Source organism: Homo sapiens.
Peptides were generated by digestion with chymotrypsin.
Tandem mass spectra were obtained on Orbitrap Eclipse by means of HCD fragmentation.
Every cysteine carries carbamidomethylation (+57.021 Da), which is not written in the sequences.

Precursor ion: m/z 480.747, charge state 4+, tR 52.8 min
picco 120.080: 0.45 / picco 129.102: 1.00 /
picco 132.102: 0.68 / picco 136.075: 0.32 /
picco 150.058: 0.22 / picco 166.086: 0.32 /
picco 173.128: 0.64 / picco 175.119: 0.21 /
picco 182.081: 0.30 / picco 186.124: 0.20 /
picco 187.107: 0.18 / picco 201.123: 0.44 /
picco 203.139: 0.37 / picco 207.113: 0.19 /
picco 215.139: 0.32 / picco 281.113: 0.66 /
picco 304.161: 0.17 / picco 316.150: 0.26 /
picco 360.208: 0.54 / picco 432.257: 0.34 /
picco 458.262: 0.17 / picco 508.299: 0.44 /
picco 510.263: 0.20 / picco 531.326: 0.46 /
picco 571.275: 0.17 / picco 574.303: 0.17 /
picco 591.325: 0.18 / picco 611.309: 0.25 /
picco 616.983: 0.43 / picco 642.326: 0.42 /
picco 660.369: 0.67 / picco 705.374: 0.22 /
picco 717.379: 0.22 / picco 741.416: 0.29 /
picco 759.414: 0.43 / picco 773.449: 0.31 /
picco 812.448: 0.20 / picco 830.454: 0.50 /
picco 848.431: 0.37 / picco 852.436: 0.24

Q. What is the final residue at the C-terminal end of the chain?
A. Arginine [R].

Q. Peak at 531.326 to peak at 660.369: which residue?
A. Gap: 129.043 | Match: glutamate (E) | Residue mass: 129.043

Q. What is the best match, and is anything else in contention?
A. {"AGEIRDMKDMLEVKER": 0.99}

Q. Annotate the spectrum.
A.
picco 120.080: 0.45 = ? / picco 129.102: 1.00 = ? /
picco 132.102: 0.68 = ? / picco 136.075: 0.32 = ? /
picco 150.058: 0.22 = ? / picco 166.086: 0.32 = ? /
picco 173.128: 0.64 = ? / picco 175.119: 0.21 = y1+ /
picco 182.081: 0.30 = ? / picco 186.124: 0.20 = ? /
picco 187.107: 0.18 = ? / picco 201.123: 0.44 = ? /
picco 203.139: 0.37 = ? / picco 207.113: 0.19 = ? /
picco 215.139: 0.32 = ? / picco 281.113: 0.66 = ? /
picco 304.161: 0.17 = y2+ / picco 316.150: 0.26 = ? /
picco 360.208: 0.54 = ? / picco 432.257: 0.34 = y3+ /
picco 458.262: 0.17 = ? / picco 508.299: 0.44 = ? /
picco 510.263: 0.20 = y8++ / picco 531.326: 0.46 = y4+ /
picco 571.275: 0.17 = ? / picco 574.303: 0.17 = ? /
picco 591.325: 0.18 = ? / picco 611.309: 0.25 = ? /
picco 616.983: 0.43 = y15+++ / picco 642.326: 0.42 = b6+ /
picco 660.369: 0.67 = y5+ / picco 705.374: 0.22 = ? /
picco 717.379: 0.22 = ? / picco 741.416: 0.29 = ? /
picco 759.414: 0.43 = ? / picco 773.449: 0.31 = y6+ /
picco 812.448: 0.20 = ? / picco 830.454: 0.50 = ? /
picco 848.431: 0.37 = ? / picco 852.436: 0.24 = ?